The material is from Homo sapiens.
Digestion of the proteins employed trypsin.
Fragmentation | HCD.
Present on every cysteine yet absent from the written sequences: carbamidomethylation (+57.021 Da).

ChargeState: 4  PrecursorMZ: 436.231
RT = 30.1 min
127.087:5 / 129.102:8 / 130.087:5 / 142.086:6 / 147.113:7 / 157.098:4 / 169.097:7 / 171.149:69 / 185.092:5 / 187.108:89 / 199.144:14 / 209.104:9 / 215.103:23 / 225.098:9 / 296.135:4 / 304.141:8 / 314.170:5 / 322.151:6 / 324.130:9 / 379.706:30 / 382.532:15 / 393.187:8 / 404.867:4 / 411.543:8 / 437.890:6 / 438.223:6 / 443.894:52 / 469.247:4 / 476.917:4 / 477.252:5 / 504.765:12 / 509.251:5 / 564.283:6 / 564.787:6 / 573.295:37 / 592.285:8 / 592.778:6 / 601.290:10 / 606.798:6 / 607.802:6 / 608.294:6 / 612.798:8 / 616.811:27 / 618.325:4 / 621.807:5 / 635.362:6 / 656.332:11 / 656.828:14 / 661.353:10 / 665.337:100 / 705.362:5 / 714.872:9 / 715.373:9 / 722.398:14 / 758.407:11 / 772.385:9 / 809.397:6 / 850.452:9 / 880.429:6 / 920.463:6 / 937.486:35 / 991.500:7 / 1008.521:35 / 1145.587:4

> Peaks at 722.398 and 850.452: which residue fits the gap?
The residue mass of glutamine (Q) is 128.059, which matches the gap of 128.054.

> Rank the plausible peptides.
VVDVPSHASQSARFNK
Confidence in the match: 99%

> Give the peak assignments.
129.102 [y1-H2O]; 130.087 [y1-NH3]; 147.113 [y1]; 157.098 [internal PS-CO]; 171.149 [a2]; 185.092 [internal PS]; 187.108 [internal VD-CO]; 199.144 [b2]; 209.104 [internal HA]; 215.103 [internal VD]; 225.098 [internal SH]; 296.135 [internal SHA]; 304.141 [internal PSH-H2O]; 314.170 [b3]; 322.151 [internal PSH]; 382.532 [y10^3]; 393.187 [internal PSHA]; 411.543 [y11^3]; 443.894 [y12^3]; 469.247 [y8^2]; 476.917 [y13^3]; 477.252 [y13^3 M+1]; 504.765 [y9^2]; 564.787 [y10-NH3^2]; 573.295 [y10^2]; 607.802 [y11-H2O^2]; 608.294 [y11-NH3^2]; 616.811 [y11^2]; 635.362 [y5]; 656.332 [y12-H2O^2]; 656.828 [y12-NH3^2]; 665.337 [y12^2]; 705.362 [y6-NH3]; 714.872 [y13^2]; 715.373 [y13^2 M+1]; 722.398 [y6]; 772.385 [y14^2]; 850.452 [y7]; 920.463 [y8-NH3]; 937.486 [y8]; 991.500 [y9-NH3]; 1008.521 [y9]; 1145.587 [y10]

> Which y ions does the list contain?
y1, y5, y6, y7, y8, y9, y10, y11, y12, y13 and y14.

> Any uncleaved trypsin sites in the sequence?
Yes: after R13 (1 in all).